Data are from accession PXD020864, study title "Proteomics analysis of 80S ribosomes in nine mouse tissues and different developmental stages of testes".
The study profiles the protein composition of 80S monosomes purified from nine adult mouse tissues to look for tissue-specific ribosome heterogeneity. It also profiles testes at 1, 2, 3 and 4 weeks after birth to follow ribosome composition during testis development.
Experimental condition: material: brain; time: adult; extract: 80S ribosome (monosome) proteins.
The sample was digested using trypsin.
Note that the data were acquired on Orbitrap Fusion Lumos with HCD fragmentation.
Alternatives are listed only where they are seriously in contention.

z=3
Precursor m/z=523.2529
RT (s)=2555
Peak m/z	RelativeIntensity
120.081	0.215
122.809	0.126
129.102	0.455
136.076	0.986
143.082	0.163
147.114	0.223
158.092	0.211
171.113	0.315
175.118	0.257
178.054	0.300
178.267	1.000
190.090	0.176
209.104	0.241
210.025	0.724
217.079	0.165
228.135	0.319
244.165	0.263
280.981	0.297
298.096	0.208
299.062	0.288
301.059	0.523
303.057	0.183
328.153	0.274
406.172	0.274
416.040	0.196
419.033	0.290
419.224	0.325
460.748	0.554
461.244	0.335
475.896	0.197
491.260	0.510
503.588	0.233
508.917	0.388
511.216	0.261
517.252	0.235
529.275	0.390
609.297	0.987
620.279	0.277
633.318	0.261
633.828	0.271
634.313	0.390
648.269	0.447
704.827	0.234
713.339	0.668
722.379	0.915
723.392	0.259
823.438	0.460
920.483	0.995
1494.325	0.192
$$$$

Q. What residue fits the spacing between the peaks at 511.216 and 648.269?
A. The two peaks differ by 137.053; this matches histidine (H), residue mass 137.059.

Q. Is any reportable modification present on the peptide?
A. Yes, the following: carbamylation on the N-terminus and carbamidomethylation on C2.

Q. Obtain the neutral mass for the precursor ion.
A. Taking the proton mass 1.00728 off the m/z and then multiplying by 3 gives 1566.737 Da.

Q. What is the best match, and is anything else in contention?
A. {"(+43.01)-VC(+57.02)HAHPTLSEAFR": 0.90}

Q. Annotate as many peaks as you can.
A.
- 120.081: immonium F
- 143.082: b1
- 158.092: y1-NH3
- 175.118: y1
- 460.748: y8(2+)
- 475.896: y12(3+)
- 511.216: b4
- 517.252: parent-H2O(3+)
- 529.275: y9(2+)
- 609.297: y5
- 633.318: y11(2+)
- 648.269: b5
- 704.827: y12-NH3(2+)
- 713.339: y12(2+)
- 722.379: y6
- 823.438: y7
- 920.483: y8